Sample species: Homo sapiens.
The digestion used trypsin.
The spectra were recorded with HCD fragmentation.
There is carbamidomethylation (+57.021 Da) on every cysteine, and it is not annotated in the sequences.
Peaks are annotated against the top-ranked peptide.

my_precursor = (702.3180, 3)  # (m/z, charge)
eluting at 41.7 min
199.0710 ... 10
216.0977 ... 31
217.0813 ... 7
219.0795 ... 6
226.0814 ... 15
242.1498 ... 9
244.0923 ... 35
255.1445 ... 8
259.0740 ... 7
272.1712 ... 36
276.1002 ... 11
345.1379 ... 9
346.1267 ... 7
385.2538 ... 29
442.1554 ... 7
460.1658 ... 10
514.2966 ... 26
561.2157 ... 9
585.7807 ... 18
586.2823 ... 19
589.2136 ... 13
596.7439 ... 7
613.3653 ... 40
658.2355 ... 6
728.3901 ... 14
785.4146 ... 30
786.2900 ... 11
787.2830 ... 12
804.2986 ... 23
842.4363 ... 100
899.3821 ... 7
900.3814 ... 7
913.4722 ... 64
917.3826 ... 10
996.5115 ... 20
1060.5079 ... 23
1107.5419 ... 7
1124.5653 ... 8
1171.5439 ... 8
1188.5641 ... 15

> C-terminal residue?
Arginine, symbol R.

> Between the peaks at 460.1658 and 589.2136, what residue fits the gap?
Measured gap 129.0478 versus residue mass 129.0426: a match to glutamate (E).

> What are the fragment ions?
199.0710 -> int. TD-H2O | 216.0977 -> a2 | 217.0813 -> int. TD | 219.0795 -> int. M(+15.99)A | 226.0814 -> b2-H2O | 242.1498 -> int. QI | 244.0923 -> b2 | 255.1445 -> y2-NH3 | 272.1712 -> y2 | 276.1002 -> int. QM(+15.99) | 345.1379 -> b3 | 346.1267 -> int. ETD | 385.2538 -> y3 | 442.1554 -> b4-H2O | 460.1658 -> b4 | 514.2966 -> y4 | 561.2157 -> a5 | 585.7807 -> y11-H2O++ | 586.2823 -> y11-H2O++ M+1 | 589.2136 -> b5 | 613.3653 -> y5 | 658.2355 -> b6-H2O | 728.3901 -> y6 | 785.4146 -> y7 | 786.2900 -> b7-H2O | 804.2986 -> b7 | 842.4363 -> y8 | 913.4722 -> y9 | 917.3826 -> b8 | 996.5115 -> y10-CH4SO | 1060.5079 -> y10 | 1124.5653 -> y11-CH4SO | 1171.5439 -> y11-NH3 | 1188.5641 -> y11

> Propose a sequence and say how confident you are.
NETDESQIQM(+15.99)AGGDVELPR, probability 99%

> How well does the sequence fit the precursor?
The theoretical value, m/z 702.3199, yields a relative error of -2.7 ppm.

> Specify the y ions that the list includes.
y2, y3, y4, y5, y6, y7, y8, y9, y10 and y11.